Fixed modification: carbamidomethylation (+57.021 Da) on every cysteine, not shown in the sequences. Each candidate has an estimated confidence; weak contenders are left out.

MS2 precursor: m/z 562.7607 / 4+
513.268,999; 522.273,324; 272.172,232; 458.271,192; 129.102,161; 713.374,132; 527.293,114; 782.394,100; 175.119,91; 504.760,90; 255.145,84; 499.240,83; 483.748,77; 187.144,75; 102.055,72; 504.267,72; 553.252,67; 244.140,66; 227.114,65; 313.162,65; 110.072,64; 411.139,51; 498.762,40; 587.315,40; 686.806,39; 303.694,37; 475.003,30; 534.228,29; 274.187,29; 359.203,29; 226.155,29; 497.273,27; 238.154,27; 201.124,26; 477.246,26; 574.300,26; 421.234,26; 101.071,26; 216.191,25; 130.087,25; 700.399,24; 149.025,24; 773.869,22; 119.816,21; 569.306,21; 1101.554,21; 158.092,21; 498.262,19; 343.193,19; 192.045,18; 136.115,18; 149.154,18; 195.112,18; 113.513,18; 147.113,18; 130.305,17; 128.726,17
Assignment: none found
Observed mass: 2247.014 Da

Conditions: This sample is of Homo sapiens origin. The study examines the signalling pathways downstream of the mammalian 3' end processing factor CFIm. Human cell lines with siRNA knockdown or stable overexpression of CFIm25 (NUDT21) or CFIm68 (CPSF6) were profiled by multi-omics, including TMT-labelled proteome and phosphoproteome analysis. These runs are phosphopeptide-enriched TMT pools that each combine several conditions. Sample conditions: material: cultured cells (cell line). Run on Q Exactive HF.